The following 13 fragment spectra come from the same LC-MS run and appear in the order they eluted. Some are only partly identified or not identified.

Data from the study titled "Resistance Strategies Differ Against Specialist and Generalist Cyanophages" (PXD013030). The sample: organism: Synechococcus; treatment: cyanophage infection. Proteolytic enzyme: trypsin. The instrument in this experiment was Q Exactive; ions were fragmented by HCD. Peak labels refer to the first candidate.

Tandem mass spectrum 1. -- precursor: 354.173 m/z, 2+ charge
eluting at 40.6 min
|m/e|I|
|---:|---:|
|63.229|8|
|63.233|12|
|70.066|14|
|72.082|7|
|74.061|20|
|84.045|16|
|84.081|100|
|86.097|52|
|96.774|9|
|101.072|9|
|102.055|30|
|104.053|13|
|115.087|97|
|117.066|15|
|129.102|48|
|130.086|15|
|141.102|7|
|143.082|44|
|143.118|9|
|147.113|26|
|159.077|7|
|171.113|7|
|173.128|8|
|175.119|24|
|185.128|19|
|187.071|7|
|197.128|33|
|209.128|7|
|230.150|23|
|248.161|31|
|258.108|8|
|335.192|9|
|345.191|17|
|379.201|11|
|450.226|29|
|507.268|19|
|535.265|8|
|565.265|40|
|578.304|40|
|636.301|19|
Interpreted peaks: 147.113: y1; 248.161: y2; 379.201: y3; 565.265: y5; 636.301: y6; 143.082: b2; 258.108: b3; 129.102: y1-H2O; 130.086: y1-NH3; 230.150: y2-H2O; 115.087: a2; 74.061: imm(T); 84.081: imm(K-NH3); 104.053: imm(M)
Best hit: AADAMTK
Reliability: very strong
Alternatives: none found
Bonds covered: 6 of 6; Neutral mass: 706.331 Da; Residues the ladder does not order: none

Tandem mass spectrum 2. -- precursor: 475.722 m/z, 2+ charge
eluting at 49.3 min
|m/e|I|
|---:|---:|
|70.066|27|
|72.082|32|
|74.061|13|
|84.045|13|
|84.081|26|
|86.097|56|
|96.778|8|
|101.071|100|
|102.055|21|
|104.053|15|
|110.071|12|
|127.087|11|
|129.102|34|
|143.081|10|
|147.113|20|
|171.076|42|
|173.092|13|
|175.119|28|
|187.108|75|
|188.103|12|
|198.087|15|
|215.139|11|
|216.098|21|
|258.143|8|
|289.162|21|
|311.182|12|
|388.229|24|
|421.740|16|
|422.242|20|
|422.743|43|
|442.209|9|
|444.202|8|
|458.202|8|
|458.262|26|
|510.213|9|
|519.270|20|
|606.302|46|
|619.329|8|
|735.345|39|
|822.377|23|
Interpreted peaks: 175.119: y1; 289.162: y3; 388.229: y4; 519.270: y5; 606.302: y6; 735.345: y7; 822.377: y8; 216.098: b2; 198.087: b2-H2O; 101.071: a1; 188.103: a2; 72.082: imm(V); 84.045: imm(E-H2O); 102.055: imm(E); 104.053: imm(M)
Best hit: [+57.0215]-ASESMVGGR
Reliability: strong
Alternatives: none found
Bonds covered: 7 of 8; Neutral mass: 949.429 Da; Residues the ladder does not order: none

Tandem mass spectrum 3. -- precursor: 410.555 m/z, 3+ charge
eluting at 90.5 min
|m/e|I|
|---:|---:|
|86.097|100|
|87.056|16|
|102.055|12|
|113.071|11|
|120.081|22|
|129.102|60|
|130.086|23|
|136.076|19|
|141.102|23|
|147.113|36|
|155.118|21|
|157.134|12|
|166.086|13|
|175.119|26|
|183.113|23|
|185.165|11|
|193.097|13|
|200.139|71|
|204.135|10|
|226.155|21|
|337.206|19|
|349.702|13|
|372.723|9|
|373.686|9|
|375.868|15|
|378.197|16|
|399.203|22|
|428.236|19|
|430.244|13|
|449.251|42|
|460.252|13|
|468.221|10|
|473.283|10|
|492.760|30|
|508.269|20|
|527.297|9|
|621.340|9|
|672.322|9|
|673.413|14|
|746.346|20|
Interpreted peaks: 147.113: y1; 673.413: y5; 337.206: y5++; 372.723: y6++; 129.102: y1-H2O; 130.086: y1-NH3; 430.244: y3-H2O; 428.236: y7-H2O++; 492.760: y8-H2O++; 87.056: a1; 200.139: a2; 527.297: internal PKW[+15.9949]V; 86.097: imm(L/I); 102.055: imm(E)
Best hit: NLEEAPKW[+15.9949]VK
Reliability: very weak
Alternatives: none found
Neutral mass: 1228.643 Da

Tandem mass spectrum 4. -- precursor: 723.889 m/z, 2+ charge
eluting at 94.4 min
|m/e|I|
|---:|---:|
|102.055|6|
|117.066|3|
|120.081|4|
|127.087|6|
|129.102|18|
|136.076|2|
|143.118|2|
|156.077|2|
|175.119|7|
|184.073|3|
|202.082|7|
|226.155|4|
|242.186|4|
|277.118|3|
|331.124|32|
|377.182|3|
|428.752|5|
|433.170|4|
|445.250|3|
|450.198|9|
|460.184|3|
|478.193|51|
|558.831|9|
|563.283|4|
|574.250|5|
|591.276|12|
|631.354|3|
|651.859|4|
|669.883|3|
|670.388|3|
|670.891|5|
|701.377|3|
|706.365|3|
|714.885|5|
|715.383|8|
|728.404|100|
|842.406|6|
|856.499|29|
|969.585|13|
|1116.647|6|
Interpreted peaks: 175.119: y1; 445.250: y5; 631.354: y7; 728.404: y8; 856.499: y9; 428.752: y9++; 969.585: y10; 1116.647: y11; 558.831: y11++; 651.859: y13++; 202.082: b2; 331.124: b3; 478.193: b4; 591.276: b5; 184.073: b2-H2O; 460.184: b4-H2O; 117.066: a1; 450.198: a4; 563.283: a5; 714.885: parent-H2O++; 226.155: internal KP; 242.186: internal LK; 277.118: internal EF; 102.055: imm(E); 120.081: imm(F); 715.383: parent-H2O++ iso1
Best hit: [+57.0215]-SGEFLKPSVAAGAR
Reliability: strong
Alternatives: none found
Bonds covered: 9 of 13; Neutral mass: 1445.763 Da; Residues the ladder does not order: S8-V9, A10-A13

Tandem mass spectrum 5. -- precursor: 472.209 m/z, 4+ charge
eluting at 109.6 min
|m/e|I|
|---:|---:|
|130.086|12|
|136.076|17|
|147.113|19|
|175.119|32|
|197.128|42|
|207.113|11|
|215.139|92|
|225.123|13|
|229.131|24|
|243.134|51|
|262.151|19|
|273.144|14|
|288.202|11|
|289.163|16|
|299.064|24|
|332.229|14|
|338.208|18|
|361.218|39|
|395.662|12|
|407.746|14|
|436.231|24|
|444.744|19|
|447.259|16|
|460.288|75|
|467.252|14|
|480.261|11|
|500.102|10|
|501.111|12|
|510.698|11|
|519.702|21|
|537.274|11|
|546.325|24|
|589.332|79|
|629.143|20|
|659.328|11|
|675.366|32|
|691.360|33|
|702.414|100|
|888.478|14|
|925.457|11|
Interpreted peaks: 147.113: y1; 332.229: y3; 447.259: y4; 546.325: y5; 675.366: y6; 888.478: y9; 444.744: y9++; 480.261: y10++; 500.102: b4; 629.143: b5; 130.086: y1-NH3; 436.231: y9-NH3++
Best hit: M[+15.9949]AIDEINAAGGVEVDGKK + an iron(III) ion in place of three protons (+52.911 Da) (site open)
Reliability: strong
Alternatives: none found
Neutral mass: 1884.807 Da

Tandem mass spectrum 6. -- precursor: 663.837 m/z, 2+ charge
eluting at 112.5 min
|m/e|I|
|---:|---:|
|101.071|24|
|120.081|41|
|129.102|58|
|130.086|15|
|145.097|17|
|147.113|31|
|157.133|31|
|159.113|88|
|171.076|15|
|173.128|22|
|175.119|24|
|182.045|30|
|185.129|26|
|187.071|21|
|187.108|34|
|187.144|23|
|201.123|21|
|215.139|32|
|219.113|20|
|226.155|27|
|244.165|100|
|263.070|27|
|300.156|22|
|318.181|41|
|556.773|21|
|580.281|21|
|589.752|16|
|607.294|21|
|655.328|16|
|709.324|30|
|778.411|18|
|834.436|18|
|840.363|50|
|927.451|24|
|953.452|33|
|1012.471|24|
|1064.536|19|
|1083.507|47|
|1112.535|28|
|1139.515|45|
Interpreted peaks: 147.113: y1; 244.165: y2; 927.451: y8; 1112.535: y10; 556.773: y10++; 607.294: y11++; 215.139: b2; 1012.471: b9; 1083.507: b10; 129.102: y1-H2O; 130.086: y1-NH3; 226.155: y2-H2O; 187.144: a2; 655.328: parent-NH3++; 120.081: imm(F)
Best hit: LTNASFINEAPK with a sodium ion in place of a proton (+21.982 Da); the site is not settled
Reliability: strong
Alternatives: none found
Neutral mass: 1325.659 Da

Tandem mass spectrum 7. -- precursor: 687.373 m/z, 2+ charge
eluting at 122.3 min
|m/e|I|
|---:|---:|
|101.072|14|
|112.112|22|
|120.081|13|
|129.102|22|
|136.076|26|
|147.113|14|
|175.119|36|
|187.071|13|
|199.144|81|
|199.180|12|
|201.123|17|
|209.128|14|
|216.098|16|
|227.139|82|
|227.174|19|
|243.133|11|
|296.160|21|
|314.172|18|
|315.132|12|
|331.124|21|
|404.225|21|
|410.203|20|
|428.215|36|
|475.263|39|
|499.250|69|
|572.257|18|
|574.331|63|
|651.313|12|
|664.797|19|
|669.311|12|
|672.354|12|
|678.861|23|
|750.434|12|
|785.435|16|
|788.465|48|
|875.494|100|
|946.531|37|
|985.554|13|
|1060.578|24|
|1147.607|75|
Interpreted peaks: 175.119: y1; 404.225: y4; 475.263: y5; 574.331: y6; 788.465: y8; 875.494: y9; 946.531: y10; 1060.578: y11; 1147.607: y12; 227.139: b2; 314.172: b3; 428.215: b4; 499.250: b5; 209.128: b2-H2O; 296.160: b3-H2O; 410.203: b4-H2O; 112.112: a1; 199.144: a2; 678.861: parent-NH3++
Best hit: [+26.0157]-ISSNASTIVASAAR
Reliability: strong
Alternatives: none found
Bonds covered: 9 of 13; Neutral mass: 1372.731 Da; Residues the ladder does not order: I1-S2, T7-I8, S11-A13

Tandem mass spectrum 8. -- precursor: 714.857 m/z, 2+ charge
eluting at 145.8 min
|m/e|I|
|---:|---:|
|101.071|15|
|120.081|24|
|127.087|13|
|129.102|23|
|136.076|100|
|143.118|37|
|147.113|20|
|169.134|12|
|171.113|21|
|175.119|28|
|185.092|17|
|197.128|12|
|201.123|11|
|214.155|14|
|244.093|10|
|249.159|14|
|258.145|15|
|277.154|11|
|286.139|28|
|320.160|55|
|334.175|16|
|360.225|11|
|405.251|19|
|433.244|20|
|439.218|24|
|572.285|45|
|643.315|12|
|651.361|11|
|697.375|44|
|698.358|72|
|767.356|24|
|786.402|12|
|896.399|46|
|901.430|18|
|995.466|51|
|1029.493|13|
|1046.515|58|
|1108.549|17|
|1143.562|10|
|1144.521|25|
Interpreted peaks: 147.113: y1; 767.356: y6; 896.399: y7; 995.466: y8; 1108.549: y9; 320.160: b3; 433.244: b4; 258.145: y2-H2O; 129.102: a2; 405.251: a4; 334.175: internal GYL; 120.081: imm(F); 136.076: imm(Y)
Best hit: VGYLVEFNETEK as its M+1 isotope
Reliability: strong
Alternatives: none found
Bonds covered: 5 of 11; Neutral mass: 1427.699 Da (M+1 peak); Residues the ladder does not order: V1-Y3, F7-E11

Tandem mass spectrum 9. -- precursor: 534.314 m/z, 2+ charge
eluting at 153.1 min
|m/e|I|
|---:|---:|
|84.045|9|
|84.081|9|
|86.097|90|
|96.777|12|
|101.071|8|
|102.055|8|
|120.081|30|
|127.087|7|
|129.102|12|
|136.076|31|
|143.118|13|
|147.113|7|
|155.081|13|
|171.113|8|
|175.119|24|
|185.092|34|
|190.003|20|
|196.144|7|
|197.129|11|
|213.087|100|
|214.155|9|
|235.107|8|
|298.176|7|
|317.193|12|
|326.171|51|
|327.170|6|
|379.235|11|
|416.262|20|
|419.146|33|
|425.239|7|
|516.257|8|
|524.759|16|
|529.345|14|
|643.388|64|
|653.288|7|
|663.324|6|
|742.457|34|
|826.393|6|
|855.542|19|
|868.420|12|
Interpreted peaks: 175.119: y1; 317.193: y3; 416.262: y4; 529.345: y5; 643.388: y6; 742.457: y7; 855.542: y8; 213.087: b2; 326.171: b3; 425.239: b4; 185.092: a2; 298.176: a3; 143.118: internal VA-CO; 171.113: internal VA; 86.097: imm(L/I)
Best hit: [+26.0157]-ADLVNLVAAR
Reliability: strong
Alternatives: none found
Bonds covered: 7 of 9; Neutral mass: 1066.613 Da; Residues the ladder does not order: A1-D2

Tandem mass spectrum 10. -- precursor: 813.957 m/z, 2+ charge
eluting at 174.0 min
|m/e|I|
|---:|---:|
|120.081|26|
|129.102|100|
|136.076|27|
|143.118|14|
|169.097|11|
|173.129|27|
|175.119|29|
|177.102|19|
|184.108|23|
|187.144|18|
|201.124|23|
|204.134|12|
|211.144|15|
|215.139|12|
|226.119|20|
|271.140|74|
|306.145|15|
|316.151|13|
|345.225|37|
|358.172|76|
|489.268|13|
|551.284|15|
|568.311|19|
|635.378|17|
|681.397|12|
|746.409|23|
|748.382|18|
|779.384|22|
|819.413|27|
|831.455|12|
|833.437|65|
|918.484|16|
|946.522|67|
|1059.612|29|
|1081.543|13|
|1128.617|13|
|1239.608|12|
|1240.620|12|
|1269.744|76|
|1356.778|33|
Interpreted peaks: 204.134: y2; 489.268: y5; 746.409: y8; 833.437: y9; 946.522: y10; 1059.612: y11; 1269.744: y13; 635.378: y13++; 1356.778: y14; 271.140: b2; 358.172: b3; 568.311: b5; 681.397: b6; 551.284: b5-NH3; 129.102: a1; 173.129: internal IS-CO; 201.124: internal IS; 211.144: internal PL
Best hit: [+57.0215]-VNSPLIISGSLGLDGK
Reliability: moderate
Alternatives: none found
Neutral mass: 1625.899 Da

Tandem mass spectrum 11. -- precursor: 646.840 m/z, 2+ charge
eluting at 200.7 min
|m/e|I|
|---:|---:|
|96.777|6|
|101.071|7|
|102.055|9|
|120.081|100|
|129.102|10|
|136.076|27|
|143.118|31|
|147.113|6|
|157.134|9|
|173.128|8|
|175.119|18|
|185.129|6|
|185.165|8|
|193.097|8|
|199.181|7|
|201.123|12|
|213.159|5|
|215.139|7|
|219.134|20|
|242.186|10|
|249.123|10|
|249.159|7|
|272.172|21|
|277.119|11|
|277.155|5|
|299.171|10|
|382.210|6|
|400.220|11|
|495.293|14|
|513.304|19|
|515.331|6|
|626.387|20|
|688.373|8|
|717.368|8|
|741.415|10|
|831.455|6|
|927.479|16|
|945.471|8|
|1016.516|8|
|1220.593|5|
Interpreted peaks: 219.134: y2; 299.171: b2; 400.220: b3; 513.304: b4; 626.387: b5; 741.415: b6; 927.479: b8; 201.123: y2-H2O; 382.210: b3-H2O; 495.293: b4-H2O; 143.118: a1; 215.139: internal TL; 101.071: imm(Q); 102.055: imm(E); 120.081: imm(F)
Best hit: [+57.0215]-LQTLIDEGFLS
Reliability: moderate
Alternatives: none found
Neutral mass: 1291.665 Da

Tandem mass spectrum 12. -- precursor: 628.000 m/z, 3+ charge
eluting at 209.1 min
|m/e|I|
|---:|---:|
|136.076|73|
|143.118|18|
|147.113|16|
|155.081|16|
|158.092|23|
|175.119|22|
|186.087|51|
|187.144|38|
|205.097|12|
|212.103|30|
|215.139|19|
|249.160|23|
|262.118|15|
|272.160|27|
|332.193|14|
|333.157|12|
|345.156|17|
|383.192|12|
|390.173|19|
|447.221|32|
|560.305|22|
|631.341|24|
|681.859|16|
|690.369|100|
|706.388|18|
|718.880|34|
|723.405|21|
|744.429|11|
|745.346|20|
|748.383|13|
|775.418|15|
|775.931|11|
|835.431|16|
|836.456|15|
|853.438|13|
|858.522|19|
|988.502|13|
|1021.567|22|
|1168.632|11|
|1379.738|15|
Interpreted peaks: 147.113: y1; 723.405: y6; 1021.567: y9; 1168.632: y10; 1379.738: y12; 690.369: y12++; 775.418: y14++; 186.087: b2; 333.157: b3; 390.173: b4; 706.388: y6-NH3; 681.859: y12-NH3++; 158.092: a2; 262.118: internal GFG
Best hit: [+57.0215]-AGFGLPNFGQLTEAFKK
Reliability: moderate
Alternatives: none found
Neutral mass: 1880.978 Da

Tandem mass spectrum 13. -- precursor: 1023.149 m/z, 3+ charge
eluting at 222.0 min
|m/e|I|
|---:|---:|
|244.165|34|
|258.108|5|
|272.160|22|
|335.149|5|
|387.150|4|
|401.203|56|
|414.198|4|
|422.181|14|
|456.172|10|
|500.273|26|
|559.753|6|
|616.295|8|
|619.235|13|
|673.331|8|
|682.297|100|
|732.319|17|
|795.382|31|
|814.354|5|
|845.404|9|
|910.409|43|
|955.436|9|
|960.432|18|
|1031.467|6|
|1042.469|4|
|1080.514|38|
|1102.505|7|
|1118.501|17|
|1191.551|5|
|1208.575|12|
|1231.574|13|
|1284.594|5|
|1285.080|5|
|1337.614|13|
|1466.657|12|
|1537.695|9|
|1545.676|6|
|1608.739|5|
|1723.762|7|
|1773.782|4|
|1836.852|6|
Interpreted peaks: 335.149: y2; 422.181: y3; 682.297: y5; 795.382: y6; 910.409: y7; 1080.514: y9; 1208.575: y10; 1337.614: y11; 1466.657: y12; 1537.695: y13; 1608.739: y14; 1723.762: y15; 1836.852: y16; 272.160: b2; 401.203: b3; 500.273: b4; 955.436: b8; 1118.501: b9; 1231.574: b10; 1191.551: y10-NH3; 244.165: a2; 258.108: internal EQ; 387.150: internal EEQ; 414.198: internal QGID; 456.172: internal PDDQ; 619.235: internal PDDQY; 732.319: internal PDDQYI
Best hit: [+57.0215]-TIEVPDDQYILDAAEEQGIDLPYSC[+57.0215]R
Reliability: moderate
Alternatives: none found
Neutral mass: 3066.425 Da